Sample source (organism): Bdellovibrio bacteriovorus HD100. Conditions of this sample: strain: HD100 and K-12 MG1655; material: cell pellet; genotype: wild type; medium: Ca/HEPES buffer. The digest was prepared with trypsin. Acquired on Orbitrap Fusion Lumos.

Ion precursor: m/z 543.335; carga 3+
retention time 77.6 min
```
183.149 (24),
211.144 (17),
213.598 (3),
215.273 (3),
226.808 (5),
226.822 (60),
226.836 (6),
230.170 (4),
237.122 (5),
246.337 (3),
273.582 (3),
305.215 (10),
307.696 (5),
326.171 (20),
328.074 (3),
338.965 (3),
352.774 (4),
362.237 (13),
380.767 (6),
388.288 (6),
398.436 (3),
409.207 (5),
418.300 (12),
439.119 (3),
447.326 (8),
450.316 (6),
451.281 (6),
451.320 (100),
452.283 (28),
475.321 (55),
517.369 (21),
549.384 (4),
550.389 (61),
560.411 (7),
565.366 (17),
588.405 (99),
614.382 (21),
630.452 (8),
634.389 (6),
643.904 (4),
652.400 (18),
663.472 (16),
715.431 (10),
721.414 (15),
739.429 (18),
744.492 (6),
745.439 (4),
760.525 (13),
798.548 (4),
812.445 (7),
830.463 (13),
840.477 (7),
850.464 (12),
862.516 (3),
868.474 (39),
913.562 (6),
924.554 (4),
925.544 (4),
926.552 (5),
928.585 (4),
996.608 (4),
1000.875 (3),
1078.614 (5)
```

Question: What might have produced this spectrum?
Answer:
1. (tmtpro)-FLSSEPLVK(tmtpro) - 99%

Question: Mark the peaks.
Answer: {"305.22": "intact tag", "380.77": "y4²⁺", "451.32": "y1", "452.28": "b1", "550.39": "y2", "565.37": "b2", "634.39": "b3-H2O", "652.40": "b3", "663.47": "y3", "721.41": "b4-H2O", "739.43": "b4", "760.53": "y4", "840.48": "a5", "850.46": "b5-H2O", "868.47": "b5", "1078.61": "b7"}

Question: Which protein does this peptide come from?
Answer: Anthranilate synthase component II (Bd0234, Q6MR65), residues 242 to 250.

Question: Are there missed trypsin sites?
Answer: None were missed.

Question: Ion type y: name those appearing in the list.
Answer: y1, y2, y3 and y4.

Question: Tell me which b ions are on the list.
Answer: b1, b2, b3, b4, b5 and b7.